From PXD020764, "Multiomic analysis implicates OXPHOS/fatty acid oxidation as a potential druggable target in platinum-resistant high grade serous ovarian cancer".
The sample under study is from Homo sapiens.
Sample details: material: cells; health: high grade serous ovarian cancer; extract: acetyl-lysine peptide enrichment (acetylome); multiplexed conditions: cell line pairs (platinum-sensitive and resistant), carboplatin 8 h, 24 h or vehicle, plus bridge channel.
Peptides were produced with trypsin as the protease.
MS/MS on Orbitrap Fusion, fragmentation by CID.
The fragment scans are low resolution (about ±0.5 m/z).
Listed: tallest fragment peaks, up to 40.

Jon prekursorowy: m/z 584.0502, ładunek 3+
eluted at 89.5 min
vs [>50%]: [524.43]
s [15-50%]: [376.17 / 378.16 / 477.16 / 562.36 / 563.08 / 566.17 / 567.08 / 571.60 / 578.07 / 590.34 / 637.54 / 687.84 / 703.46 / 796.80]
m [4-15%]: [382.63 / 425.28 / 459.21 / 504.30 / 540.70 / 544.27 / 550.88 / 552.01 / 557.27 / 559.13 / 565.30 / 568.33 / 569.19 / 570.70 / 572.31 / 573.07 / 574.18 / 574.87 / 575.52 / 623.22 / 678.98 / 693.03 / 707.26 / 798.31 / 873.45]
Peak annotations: 376.17 y1, 382.63 b6++, 477.16 y2, 524.43 b8++, 578.07 p-H2O+++, 590.34 y3, 637.54 b10++, 678.98 b11-H2O++, 687.84 b11++, 703.46 y4, 707.26 b5, 873.45 y5
ID: (tmt)-VALGHGLK(ac)LLTK(tmt) [0.99]
Mods: a TMT 6/10/11-plex tag on the N-terminus, acetylation on K8 and a TMT 6/10/11-plex tag on K12 | Chemical formula: C76[13C]8H146N18[15N]2O19 | Mass error: +0.3 ppm | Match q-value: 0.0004 | Protein: FACT complex subunit SSRP1 (SSRP1, Q08945) | Residues: 56-67 | Residues whose order the peaks leave open: V1-H5